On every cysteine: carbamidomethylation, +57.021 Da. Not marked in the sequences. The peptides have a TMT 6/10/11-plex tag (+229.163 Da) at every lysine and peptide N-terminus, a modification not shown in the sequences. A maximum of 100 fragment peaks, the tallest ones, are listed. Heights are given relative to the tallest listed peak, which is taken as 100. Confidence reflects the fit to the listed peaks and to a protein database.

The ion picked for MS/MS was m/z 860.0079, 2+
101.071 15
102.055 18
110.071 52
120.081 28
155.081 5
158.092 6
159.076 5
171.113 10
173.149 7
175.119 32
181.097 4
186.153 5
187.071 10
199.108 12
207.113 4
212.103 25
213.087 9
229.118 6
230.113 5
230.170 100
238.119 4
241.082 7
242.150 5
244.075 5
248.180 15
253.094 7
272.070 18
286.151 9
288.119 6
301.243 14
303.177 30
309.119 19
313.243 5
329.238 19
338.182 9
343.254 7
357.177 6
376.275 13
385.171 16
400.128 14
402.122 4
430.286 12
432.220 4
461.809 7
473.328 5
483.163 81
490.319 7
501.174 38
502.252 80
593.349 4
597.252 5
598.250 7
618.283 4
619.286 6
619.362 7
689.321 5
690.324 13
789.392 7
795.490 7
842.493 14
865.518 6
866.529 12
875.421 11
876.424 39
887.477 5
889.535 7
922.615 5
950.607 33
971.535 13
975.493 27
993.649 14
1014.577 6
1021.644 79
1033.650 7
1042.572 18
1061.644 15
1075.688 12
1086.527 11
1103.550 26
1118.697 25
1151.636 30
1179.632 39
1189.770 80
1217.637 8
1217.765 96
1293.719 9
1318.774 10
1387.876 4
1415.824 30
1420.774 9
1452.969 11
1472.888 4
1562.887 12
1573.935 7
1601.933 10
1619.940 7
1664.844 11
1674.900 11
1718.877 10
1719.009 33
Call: VTYKAPVPTGEV
Reliability: 0.99
Not ruled out: none found
Modified residues: only the fixed ones; Monoisotopic mass: 1718.0020 Da; Intensity explained: 39%; Backbone bonds with an ion: 9 of 11; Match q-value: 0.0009; From protein: Calnexin (CANX, P27824); Location: 58-69; Order not fixed by the main ion series: P8-G10
Ion assignments: 230.170 (cleaved tag); 1217.765 (b7); 502.252 (y5); 1189.770 (a7); 1021.644 (b5); 1719.009 (parent); 950.607 (b4); 1118.697 (b6); 329.238 (b1); 102.055 (immonium E); 385.171 (int PTGE); 301.243 (a1); 993.649 (a5); 430.286 (b2); 1601.933 (b11); 1573.935 (a11); 288.119 (int TGE); 229.118 (y2-H2O); 922.615 (a4); 593.349 (b3); 1472.888 (b10)

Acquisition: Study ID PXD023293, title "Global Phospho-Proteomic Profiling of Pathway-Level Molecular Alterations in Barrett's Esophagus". The material is from Homo sapiens. Experimental condition: material: esophageal biopsy; multiplexed: Barrett's esophagus, paired adjacent normal and non-Barrett's control biopsies. Protease for the digest: trypsin. Instrument of acquisition: Q Exactive HF-X. Fragment m/z values are singly charged equivalents where a charge could be assigned, and as recorded otherwise.